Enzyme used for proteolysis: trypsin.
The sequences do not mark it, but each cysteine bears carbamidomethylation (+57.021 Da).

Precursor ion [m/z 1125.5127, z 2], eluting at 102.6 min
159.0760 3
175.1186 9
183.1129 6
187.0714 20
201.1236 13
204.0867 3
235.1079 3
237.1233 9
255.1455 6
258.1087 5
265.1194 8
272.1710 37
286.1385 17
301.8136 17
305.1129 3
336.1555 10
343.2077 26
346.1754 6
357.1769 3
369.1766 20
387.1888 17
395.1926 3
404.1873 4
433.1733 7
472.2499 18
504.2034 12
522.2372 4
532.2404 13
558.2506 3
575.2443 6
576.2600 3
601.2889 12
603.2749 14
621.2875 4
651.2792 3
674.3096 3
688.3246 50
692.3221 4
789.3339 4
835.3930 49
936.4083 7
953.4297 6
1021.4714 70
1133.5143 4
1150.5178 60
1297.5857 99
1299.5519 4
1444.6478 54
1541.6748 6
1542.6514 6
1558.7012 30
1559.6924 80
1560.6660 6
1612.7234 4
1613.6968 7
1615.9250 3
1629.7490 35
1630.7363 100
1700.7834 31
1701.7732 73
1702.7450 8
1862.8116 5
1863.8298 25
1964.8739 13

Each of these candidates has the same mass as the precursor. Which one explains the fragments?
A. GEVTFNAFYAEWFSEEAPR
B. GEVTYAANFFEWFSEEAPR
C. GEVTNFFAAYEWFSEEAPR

Option B, GEVTYAANFFEWFSEEAPR.

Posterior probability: 99%
Annotation: 1297.5857 -> y10, 1021.4714 -> y8, 1150.5178 -> y9, 1444.6478 -> y11, 688.3246 -> y6, 835.3930 -> y7, 272.1710 -> y2, 1629.7490 -> y13, 1700.7834 -> y14, 1558.7012 -> y12, 343.2077 -> y3, 1863.8298 -> y15, 369.1766 -> b4-H2O, 187.0714 -> b2, 472.2499 -> y4, 286.1385 -> b3, 387.1888 -> b4, 603.2749 -> b6-H2O, 1964.8739 -> y16, 532.2404 -> b5-H2O, 201.1236 -> int. VT, 601.2889 -> y5, 336.1555 -> int. TYA, 175.1186 -> y1, 237.1233 -> int. TY-CO, 265.1194 -> int. TY, 936.4083 -> b9-NH3, 1541.6748 -> y12-NH3, 953.4297 -> b9, 183.1129 -> int. VT-H2O, 255.1455 -> y2-NH3, 789.3339 -> b8-NH3, 692.3221 -> b7, 621.2875 -> b6, 1612.7234 -> y13-NH3, 674.3096 -> b7-H2O, 159.0760 -> a2, 235.1079 -> int. YA